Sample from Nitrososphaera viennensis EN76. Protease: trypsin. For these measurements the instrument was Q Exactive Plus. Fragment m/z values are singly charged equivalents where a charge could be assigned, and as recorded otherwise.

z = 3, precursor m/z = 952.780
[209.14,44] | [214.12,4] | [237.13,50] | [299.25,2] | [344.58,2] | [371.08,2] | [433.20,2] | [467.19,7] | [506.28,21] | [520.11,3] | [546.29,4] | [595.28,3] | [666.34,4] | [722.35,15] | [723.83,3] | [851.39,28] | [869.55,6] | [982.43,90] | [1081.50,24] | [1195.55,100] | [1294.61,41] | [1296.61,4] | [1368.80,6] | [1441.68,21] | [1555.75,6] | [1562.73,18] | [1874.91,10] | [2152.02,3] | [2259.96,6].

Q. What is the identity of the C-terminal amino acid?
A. Arginine, written R.

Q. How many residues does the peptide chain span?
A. 24 residues in total.

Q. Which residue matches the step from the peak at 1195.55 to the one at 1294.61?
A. The distance between the peaks is 99.06, which fits the residue mass of valine (V), 99.07.

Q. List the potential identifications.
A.
* HVDDKAKEYNTNFVNVMETDSMLR - very strong, 99%

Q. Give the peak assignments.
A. 209.14 [a2]; 214.12 [int VN]; 237.13 [b2]; 467.19 [b4]; 506.28 [y4]; 595.28 [b5]; 722.35 [y6]; 851.39 [y7]; 982.43 [y8]; 1081.50 [y9]; 1195.55 [y10]; 1294.61 [y11]; 1441.68 [y12]; 1562.73 [b13]; 1874.91 [b16]

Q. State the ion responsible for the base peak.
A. The peak at m/z 1195.55 is y10: the last 10 residues (NVMETDSMLR), charge 1+.